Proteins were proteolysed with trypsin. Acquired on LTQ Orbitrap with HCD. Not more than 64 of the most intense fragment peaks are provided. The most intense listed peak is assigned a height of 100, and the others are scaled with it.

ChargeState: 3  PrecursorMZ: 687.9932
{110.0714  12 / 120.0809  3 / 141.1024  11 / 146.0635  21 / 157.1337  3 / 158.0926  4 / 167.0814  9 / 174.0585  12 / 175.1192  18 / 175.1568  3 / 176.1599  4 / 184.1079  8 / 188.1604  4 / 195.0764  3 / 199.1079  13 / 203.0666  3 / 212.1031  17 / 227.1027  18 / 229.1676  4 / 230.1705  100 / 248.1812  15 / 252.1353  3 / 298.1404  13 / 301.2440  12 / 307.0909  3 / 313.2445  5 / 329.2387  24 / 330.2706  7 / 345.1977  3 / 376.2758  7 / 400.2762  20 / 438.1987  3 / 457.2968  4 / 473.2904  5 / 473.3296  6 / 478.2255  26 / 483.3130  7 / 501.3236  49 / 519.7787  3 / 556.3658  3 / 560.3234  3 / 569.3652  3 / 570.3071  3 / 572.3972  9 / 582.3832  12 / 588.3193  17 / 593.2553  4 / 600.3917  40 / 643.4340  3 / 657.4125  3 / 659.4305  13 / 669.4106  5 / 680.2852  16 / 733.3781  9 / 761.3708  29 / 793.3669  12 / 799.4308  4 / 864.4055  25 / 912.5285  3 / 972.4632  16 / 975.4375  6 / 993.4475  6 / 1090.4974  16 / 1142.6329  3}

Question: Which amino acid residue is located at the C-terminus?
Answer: It is arginine (R).

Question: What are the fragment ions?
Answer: 175.1192 -> y1; 478.2255 -> y4; 593.2553 -> y5; 680.2852 -> y6; 793.3669 -> y7; 864.4055 -> y8; 993.4475 -> y9; 1090.4974 -> y10; 174.0585 -> b1; 761.3708 -> b4; 972.4632 -> b6; 158.0926 -> y1-17; 975.4375 -> y9-18; 146.0635 -> a1; 733.3781 -> a4; 298.1404 -> internal-PEA; 438.1987 -> internal-PNPE; 588.3193 -> internal-DDK(tmt); 230.1705 -> tag ion

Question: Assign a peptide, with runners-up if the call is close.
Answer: (ac)-MDDK(tmt)PNPEALSDSSER (confident)

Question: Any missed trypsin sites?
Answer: It has none.

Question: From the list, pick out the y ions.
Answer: y1, y4, y5, y6, y7, y8, y9 and y10.

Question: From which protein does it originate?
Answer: Manganese-dependent ADP-ribose/CDP-alcohol diphosphatase (ADPRM, Q3LIE5), residues 1 to 16.

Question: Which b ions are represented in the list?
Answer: b1, b4 and b6.